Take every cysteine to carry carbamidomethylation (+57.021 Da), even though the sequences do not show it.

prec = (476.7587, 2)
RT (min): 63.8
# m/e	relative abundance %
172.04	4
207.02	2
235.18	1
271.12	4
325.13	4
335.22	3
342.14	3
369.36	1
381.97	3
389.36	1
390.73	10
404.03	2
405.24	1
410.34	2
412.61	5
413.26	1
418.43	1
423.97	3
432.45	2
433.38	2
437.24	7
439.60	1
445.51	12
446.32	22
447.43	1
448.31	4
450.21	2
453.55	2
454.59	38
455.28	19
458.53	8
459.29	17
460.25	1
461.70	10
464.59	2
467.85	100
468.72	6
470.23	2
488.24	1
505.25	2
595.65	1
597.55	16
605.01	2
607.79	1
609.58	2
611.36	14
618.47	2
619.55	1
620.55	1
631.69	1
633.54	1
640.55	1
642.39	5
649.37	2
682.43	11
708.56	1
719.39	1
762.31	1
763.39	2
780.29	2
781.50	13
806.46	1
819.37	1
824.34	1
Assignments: b1 = 172.04 | b2 = 271.12 | b3-NH3 = 325.13 | y3 = 335.22 | b3 = 342.14 | y4 = 448.31 | prec-H2O^2+ = 467.85 | y5 = 611.36 | b5 = 618.47 | b5 13C = 619.55 | y6 = 682.43 | y7 = 781.50
Best hit: (carb)-QVAYLTSK
ID confidence: probable
Mods: carbamylation on the N-terminus; Theoretical neutral mass: 951.5025 Da; Error: +0.3 ppm; Matched intensity: 41%; Backbone bonds with an ion: 5 of 7; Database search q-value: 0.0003; From protein: SPbeta prophage-derived stress response protein SCP1 (yorD, P68575); Residues whose order the peaks leave open: T6-K8

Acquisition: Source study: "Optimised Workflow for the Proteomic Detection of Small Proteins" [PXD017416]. Derived from Bacillus subtilis subsp. subtilis str. 168. Sample details: strain: 168 trp+; material: cells; extract: Lys-C digest; method: LTQ Orbitrap Elite, CID. Fragmentation mode: CID. Fragment masses are of low resolution, good to about 0.5 m/z.